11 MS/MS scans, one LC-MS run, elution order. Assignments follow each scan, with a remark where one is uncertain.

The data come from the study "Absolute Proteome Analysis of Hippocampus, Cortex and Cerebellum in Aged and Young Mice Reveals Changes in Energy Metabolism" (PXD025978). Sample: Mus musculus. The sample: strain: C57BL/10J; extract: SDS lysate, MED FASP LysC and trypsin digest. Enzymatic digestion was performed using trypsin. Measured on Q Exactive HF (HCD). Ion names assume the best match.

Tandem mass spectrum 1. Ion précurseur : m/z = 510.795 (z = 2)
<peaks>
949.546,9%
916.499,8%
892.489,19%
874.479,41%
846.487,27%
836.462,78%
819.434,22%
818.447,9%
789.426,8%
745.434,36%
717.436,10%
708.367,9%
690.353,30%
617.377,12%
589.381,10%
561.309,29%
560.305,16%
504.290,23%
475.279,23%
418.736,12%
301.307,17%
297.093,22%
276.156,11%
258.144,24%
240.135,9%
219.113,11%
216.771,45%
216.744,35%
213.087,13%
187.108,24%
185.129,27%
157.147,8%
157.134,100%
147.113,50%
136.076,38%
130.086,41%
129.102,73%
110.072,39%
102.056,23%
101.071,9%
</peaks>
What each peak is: {"y1 +K": 147.113, "y2 +E": 276.156, "y6": 836.462, "y6(2+)": 418.736, "y7 +L": 949.546, "y7(2+)": 475.279, "b2 +AL": 185.129, "b4 +YR": 504.290, "b5 +I": 617.377, "b6 +Q": 745.434, "b7 +E": 874.479, "y1-H2O": 129.102, "y1-NH3": 130.086, "y2-H2O": 258.144, "y6-H2O": 818.447, "y6-NH3": 819.434, "a2": 157.134, "a5": 589.381, "a7": 846.487, "Q immonium": 101.071, "E immonium": 102.056, "Y immonium": 136.076}
Interpretation: ALYRIQEK
Posterior probability: 98%
Modified residues: none | Monoisotopic mass: 1019.5764 Da | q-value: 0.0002

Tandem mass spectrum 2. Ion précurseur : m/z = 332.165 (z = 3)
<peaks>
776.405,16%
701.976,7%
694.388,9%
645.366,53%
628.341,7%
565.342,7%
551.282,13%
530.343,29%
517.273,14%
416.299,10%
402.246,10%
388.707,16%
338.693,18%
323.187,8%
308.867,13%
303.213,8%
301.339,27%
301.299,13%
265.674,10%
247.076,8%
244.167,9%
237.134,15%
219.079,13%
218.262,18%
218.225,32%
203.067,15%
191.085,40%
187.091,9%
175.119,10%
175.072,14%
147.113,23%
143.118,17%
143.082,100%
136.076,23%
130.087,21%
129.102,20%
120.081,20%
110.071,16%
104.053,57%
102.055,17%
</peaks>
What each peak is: {"y1 +K": 147.113, "y2 +R": 303.213, "y3 +I": 416.299, "y4 +N": 530.343, "y4(2+)": 265.674, "y5 +D": 645.366, "y5(2+)": 323.187, "y6 +M": 776.405, "y6(2+)": 388.707, "b2 +SM": 219.079, "y1-H2O": 129.102, "y1-NH3": 130.087, "y5-NH3": 628.341, "a2": 191.085, "M immonium": 104.053}
Interpretation: SMMDNIRK
Posterior probability: 99%
Modified residues: none | Monoisotopic mass: 993.4736 Da | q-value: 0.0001 | Protein match: Small integral membrane protein 18 (Smim18, J3QNP2)

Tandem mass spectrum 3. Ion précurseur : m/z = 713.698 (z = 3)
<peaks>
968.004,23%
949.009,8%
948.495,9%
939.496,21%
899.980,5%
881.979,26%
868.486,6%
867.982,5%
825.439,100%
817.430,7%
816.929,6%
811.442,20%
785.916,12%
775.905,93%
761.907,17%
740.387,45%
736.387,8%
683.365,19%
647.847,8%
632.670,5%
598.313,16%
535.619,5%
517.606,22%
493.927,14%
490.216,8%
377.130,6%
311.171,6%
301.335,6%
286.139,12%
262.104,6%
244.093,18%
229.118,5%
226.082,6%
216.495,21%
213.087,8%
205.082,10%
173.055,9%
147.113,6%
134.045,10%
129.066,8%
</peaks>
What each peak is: {"y1 +K": 147.113, "y13(2+)": 736.387, "y14(2+) +V": 785.916, "y16(2+) +DI": 899.980, "y17(2+) +P": 948.495, "y17(3+)": 632.670, "b2 +EN": 244.093, "y8-H2O": 868.486, "y17-H2O(2+)": 939.496, "b2-H2O": 226.082}
Interpretation: ENPDIVNQSQQAQAREALK
Posterior probability: 90%
Modified residues: none | Monoisotopic mass: 2138.0716 Da | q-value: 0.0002 | Protein match: E3 ubiquitin-protein ligase ARIH2 (Arih2, Q9Z1K6)

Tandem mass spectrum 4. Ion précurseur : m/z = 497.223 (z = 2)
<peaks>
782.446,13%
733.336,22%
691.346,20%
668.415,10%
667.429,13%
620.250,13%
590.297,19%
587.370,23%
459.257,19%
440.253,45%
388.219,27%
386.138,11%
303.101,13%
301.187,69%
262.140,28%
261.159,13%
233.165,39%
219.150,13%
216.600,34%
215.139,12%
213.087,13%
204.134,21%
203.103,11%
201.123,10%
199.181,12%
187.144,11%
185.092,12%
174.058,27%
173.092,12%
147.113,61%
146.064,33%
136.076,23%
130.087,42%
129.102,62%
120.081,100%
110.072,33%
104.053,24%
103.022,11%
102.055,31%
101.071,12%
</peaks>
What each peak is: {"y1 +K": 147.113, "y2 +G": 204.134, "y3 +P": 301.187, "y4 +S": 388.219, "y5 +A": 459.257, "y6 +M": 590.297, "y7 +T": 691.346, "b1 +(+42.01)-M": 174.058, "b2 +E": 303.101, "y1-H2O": 129.102, "y1-NH3": 130.087, "b3-H2O": 386.138, "a1": 146.064, "E immonium": 102.055, "M immonium": 104.053}
Interpretation: (+42.01)-METMASPGK
Posterior probability: 99%
Modified residues: acetylation on the N-terminus | Monoisotopic mass: 992.4307 Da | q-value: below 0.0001 | Protein match: Importin subunit alpha-7 (Kpna6, O35345)

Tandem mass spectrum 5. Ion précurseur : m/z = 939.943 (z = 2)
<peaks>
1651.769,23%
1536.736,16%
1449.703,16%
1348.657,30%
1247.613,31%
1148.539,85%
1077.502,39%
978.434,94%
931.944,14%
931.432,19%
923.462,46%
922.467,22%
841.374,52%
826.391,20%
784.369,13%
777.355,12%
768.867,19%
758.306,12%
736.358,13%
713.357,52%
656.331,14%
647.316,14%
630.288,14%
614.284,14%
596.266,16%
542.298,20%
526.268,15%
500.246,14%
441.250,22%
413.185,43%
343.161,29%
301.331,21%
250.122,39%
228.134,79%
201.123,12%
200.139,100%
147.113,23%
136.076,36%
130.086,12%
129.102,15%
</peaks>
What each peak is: {"y1 +K": 147.113, "y2 +C": 250.122, "y3 +Y": 413.185, "y4 +I": 526.268, "y7 +GEE": 841.374, "y8 +H": 978.434, "y9 +V": 1077.502, "y10 +A": 1148.539, "y11 +V": 1247.613, "y12 +T": 1348.657, "y13 +T": 1449.703, "y14 +S": 1536.736, "y14(2+)": 768.867, "y15 +D": 1651.769, "y15(2+)": 826.391, "b2 +NL": 228.134, "b3 +D": 343.161, "y1-H2O": 129.102, "y1-NH3": 130.086, "b6-H2O": 614.284, "a2": 200.139, "precursor-NH3(2+)": 931.432, "int. TV": 201.123, "Y immonium": 136.076}
Interpretation: NLDSTTVAVHGEEIYCK
Posterior probability: 90%
Modified residues: none | Monoisotopic mass: 1877.8829 Da | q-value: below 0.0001 | Protein match: Cysteine and glycine-rich protein 1 (Csrp1, P97315)

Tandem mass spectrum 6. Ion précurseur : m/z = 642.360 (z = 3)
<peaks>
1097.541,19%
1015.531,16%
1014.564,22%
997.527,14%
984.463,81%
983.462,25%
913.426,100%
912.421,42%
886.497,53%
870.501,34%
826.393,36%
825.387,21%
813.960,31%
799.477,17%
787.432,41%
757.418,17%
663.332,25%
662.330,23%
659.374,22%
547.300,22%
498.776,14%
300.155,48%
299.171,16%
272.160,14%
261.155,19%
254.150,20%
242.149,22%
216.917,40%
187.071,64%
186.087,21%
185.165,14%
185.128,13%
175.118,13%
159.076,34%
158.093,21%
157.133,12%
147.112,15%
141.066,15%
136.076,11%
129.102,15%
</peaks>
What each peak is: {"y1 +K": 147.112, "y7": 799.477, "y14(2+)": 757.418, "y15(2+) +I": 813.960, "b2 +NA": 186.087, "b3 +L": 299.171, "y1-H2O": 129.102, "a2": 158.093}
Interpretation: NALIGRVVCEAPTRLQGK
Posterior probability: 90%
Modified residues: none | Monoisotopic mass: 1924.0676 Da | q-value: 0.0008 | Protein match: SLIT and NTRK-like protein 1 (Slitrk1, Q810C1)
Probable co-eluting peptide: GELASYDMQLR, 2+, precursor 641.81. Ions: y1 175.118, b2 187.071, b3 300.155, y4 547.300, y5 662.330, y6 825.387, y7 912.421, y8 983.462

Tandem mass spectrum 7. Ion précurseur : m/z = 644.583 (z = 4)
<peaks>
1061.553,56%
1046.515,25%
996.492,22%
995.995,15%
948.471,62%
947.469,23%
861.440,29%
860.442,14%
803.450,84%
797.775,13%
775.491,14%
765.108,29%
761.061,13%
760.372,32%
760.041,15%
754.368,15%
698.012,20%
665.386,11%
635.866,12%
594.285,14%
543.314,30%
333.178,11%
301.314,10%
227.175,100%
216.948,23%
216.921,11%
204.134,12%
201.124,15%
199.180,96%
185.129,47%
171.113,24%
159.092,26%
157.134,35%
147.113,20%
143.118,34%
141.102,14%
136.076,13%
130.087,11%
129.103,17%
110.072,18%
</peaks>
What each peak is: {"y1 +K": 147.113, "y17(2+)": 995.995, "y18(2+) +T": 1046.515, "y18(3+)": 698.012, "y19(3+) +W": 760.041, "b2 +IA": 185.129, "y1-H2O": 129.103, "y1-NH3": 130.087, "a2": 157.134, "H immonium": 110.072, "Y immonium": 136.076, "W immonium": 159.092, "y19(3+) 13C": 760.372, "y17(2+) 13C": 996.492}
Interpretation: IAIWTTECENRDAVTHIGRVYK
Posterior probability: 60%
Alternatives: anything else (confidence 40%)

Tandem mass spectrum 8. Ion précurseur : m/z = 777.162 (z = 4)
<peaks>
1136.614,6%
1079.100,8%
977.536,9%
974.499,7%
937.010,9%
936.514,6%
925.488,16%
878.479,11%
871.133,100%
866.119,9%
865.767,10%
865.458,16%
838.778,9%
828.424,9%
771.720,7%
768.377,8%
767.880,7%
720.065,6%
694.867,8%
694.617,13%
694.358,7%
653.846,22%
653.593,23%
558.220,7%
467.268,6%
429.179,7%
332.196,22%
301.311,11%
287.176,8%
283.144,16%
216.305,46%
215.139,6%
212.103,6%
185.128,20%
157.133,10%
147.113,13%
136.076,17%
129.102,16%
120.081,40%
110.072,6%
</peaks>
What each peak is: {"y1 +K": 147.113, "y18(2+)": 1079.100, "y19(2+) +D": 1136.614, "y21(3+) +NQ": 838.778, "y22(3+) +P": 871.133, "y23(3+) +Y": 925.488, "y24(3+) +F": 974.499, "b2 +LA": 185.128, "b3 +F": 332.196, "y1-H2O": 129.102, "a2": 157.133, "int. PN": 212.103, "H immonium": 110.072, "F immonium": 120.081, "Y immonium": 136.076}
Interpretation: LAFYPNQDGDILRDQVLHEHIQRLSK
Posterior probability: 90%
Modified residues: none | Monoisotopic mass: 3104.6156 Da | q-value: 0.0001 | Protein match: GTPase-activating protein and VPS9 domain-containing protein 1 (Gapvd1, Q6PAR5)

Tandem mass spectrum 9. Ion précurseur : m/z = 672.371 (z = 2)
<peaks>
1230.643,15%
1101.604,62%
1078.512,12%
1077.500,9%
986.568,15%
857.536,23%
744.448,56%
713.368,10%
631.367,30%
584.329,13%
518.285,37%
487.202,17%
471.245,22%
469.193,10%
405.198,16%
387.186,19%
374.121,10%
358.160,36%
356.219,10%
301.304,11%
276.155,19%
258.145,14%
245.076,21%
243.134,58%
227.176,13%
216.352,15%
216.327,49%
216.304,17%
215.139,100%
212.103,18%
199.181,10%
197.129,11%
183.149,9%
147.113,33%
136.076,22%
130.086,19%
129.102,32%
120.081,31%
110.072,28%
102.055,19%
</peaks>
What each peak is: {"y1 +K": 147.113, "y2 +E": 276.155, "y3 +E": 405.198, "y4 +L": 518.285, "y5 +L": 631.367, "y6 +L": 744.448, "y7 +I": 857.536, "y8 +E": 986.568, "y9 +D": 1101.604, "y10 +E": 1230.643, "b2 +LE": 243.134, "b3 +D": 358.160, "b4 +E": 487.202, "b6 +IL": 713.368, "y1-H2O": 129.102, "y1-NH3": 130.086, "y2-H2O": 258.145, "y3-H2O": 387.186, "b4-H2O": 469.193, "a2": 215.139, "int. IL-CO": 199.181, "int. IL": 227.176, "int. ED": 245.076, "int. EIL": 356.219, "int. EDE": 374.121, "int. DEIL": 471.245, "E immonium": 102.055}
Interpretation: LEDEILLLEEK
Posterior probability: 99%
Modified residues: none | Monoisotopic mass: 1342.7232 Da | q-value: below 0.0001 | Protein match: Melanoma inhibitory activity protein 2 (Mia2, Q91ZV0)

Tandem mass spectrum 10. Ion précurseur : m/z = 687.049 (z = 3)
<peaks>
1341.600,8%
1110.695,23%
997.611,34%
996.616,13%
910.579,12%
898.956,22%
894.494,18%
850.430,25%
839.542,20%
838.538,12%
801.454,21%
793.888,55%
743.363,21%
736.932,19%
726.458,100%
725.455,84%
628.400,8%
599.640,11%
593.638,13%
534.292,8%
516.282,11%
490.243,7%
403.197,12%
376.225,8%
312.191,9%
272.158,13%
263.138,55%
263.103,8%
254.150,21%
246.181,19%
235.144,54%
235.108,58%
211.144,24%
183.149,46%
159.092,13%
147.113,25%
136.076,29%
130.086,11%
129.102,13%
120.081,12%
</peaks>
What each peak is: {"y1 +K": 147.113, "y6": 628.400, "y15(2+)": 736.932, "y16(2+) +E": 801.454, "y17(2+) +W": 894.494, "b3 +GTL": 272.158, "y1-H2O": 129.102, "y1-NH3": 130.086, "b3-H2O": 254.150, "F immonium": 120.081, "W immonium": 159.092}
Interpretation: GTLWEGGIRGTGFVASPLLK
Posterior probability: 90%
Modified residues: none | Monoisotopic mass: 2058.1262 Da | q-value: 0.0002 | Protein match: Arylsulfatase B (Arsb, P50429)

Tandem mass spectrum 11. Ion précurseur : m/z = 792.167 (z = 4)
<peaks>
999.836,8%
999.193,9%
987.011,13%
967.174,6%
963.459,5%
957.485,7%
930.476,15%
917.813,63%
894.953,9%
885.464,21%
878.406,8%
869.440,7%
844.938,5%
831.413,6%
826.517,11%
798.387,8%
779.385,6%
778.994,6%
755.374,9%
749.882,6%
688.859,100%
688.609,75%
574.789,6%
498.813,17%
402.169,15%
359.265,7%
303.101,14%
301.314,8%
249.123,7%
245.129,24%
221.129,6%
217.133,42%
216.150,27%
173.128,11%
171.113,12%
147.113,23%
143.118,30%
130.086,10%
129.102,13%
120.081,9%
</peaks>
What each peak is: {"y1 +K": 147.113, "y3 +VL": 359.265, "y7": 826.517, "y9(2+) +GI": 498.813, "y23(3+)": 885.464, "y24(3+) +P": 917.813, "y26(3+) +PF": 999.193, "b2 +AV": 171.113, "y1-H2O": 129.102, "y1-NH3": 130.086, "a2": 143.118, "F immonium": 120.081}
Interpretation: AVPFPPTHRLTSEEVFDMDGIPRVDVLK
Posterior probability: 90%
Modified residues: none | Monoisotopic mass: 3164.6329 Da | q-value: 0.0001 | Protein match: Serine/threonine-protein phosphatase 2B catalytic subunit beta isoform (Ppp3cb, P48453)